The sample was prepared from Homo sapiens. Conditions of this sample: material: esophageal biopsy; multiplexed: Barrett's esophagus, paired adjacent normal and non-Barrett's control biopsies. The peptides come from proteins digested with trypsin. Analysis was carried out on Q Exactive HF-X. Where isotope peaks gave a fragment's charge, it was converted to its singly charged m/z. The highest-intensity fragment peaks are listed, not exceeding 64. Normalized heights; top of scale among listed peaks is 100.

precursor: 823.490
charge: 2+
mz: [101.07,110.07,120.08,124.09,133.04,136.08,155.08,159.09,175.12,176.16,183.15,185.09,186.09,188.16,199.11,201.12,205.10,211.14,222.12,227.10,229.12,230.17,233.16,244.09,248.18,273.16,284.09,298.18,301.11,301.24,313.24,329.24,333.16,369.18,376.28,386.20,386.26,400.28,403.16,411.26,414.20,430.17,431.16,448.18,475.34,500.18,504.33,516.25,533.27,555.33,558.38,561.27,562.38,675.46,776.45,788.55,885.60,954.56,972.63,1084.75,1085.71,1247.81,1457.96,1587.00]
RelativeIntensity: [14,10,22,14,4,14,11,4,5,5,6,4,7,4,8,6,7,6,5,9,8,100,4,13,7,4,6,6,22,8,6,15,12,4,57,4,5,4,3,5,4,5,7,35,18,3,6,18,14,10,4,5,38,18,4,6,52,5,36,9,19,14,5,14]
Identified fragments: 101.07 is imm(Q), 120.08 is imm(F), 183.15 is int PL-CO, 185.09 is int SP, 186.09 is int GQ, 201.12 is int IS, 205.10 is b2, 211.14 is int PL, 229.12 is int DI, 230.17 is tag ion, 244.09 is int QD, 298.18 is int ISP, 301.11 is int GQD, 333.16 is b3, 376.28 is y1, 411.26 is int IISP, 414.20 is int GQDI, 430.17 is b4-H2O, 431.16 is b4-NH3, 448.18 is b4, 475.34 is y2, 533.27 is a5, 561.27 is b5, 562.38 is y3, 675.46 is y4, 788.55 is y5, 885.60 is y6, 972.63 is y7, 1085.71 is y8
Peptide call: FGQDIISPLLSVK(tmt)
Match confidence: 0.99
Modifications: a TMT 6/10/11-plex tag on K13
Bonds covered: 11 of 12
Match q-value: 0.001
Protein match: Sec1 family domain-containing protein 1 (SCFD1, Q8WVM8)
Location: 51-63
Observed mass: 1644.965 Da
Residues whose order the peaks leave open: F1-G2